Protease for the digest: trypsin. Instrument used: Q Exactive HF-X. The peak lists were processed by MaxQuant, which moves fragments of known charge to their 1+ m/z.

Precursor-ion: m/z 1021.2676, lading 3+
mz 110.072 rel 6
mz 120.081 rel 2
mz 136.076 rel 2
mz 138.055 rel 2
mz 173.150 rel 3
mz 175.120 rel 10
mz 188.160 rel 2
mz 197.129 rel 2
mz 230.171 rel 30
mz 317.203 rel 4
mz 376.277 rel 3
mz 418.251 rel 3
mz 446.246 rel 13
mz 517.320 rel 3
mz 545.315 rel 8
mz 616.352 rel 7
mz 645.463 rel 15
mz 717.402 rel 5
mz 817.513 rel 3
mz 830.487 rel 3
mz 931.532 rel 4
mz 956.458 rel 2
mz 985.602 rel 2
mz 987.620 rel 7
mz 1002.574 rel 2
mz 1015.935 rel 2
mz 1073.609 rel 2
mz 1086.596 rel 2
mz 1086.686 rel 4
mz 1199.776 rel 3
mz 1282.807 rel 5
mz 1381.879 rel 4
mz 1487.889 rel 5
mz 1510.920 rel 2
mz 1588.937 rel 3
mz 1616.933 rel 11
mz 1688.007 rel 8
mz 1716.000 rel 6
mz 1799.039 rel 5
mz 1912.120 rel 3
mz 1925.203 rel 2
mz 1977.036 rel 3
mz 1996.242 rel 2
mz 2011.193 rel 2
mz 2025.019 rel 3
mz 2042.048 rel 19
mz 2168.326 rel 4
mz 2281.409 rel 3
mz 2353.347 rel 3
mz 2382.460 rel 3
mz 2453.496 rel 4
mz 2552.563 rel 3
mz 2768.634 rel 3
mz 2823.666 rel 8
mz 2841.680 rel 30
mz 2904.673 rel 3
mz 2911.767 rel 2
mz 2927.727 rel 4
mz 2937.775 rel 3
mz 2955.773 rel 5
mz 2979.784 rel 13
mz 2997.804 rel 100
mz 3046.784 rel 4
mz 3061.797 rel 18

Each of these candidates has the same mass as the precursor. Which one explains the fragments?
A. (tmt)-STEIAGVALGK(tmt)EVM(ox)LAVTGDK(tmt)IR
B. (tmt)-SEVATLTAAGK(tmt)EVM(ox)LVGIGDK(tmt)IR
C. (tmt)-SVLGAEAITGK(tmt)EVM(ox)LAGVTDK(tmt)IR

Choice B ((tmt)-SEVATLTAAGK(tmt)EVM(ox)LVGIGDK(tmt)IR). b and y ion matches: 5 for A, 18 for B and 3 for C.

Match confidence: 99%
Peaks accounted for: [(175.120, "y1"), (645.463, "y3"), (817.513, "y5"), (987.620, "y7"), (1086.686, "y8"), (1199.776, "y9"), (317.203, "b1"), (446.246, "b2"), (545.315, "b3"), (616.352, "b4"), (717.402, "b5"), (830.487, "b6"), (931.532, "b7"), (1002.574, "b8"), (1073.609, "b9"), (1487.889, "b11"), (1616.933, "b12"), (1716.000, "b13"), (1282.807, "y10-CH4SO"), (1381.879, "y11-CH4SO"), (1510.920, "y12-CH4SO"), (1925.203, "y14-CH4SO"), (1996.242, "y15-CH4SO"), (2168.326, "y17-CH4SO"), (2281.409, "y18-CH4SO"), (2382.460, "y19-CH4SO"), (2453.496, "y20-CH4SO"), (2552.563, "y21-CH4SO"), (1799.039, "b14-CH4SO"), (1912.120, "b15-CH4SO"), (2011.193, "b16-CH4SO"), (2353.347, "b20-CH4SO"), (418.251, "a2"), (517.320, "a3"), (1588.937, "a12"), (1688.007, "a13"), (3061.797, "precursor"), (230.171, "tag ion")]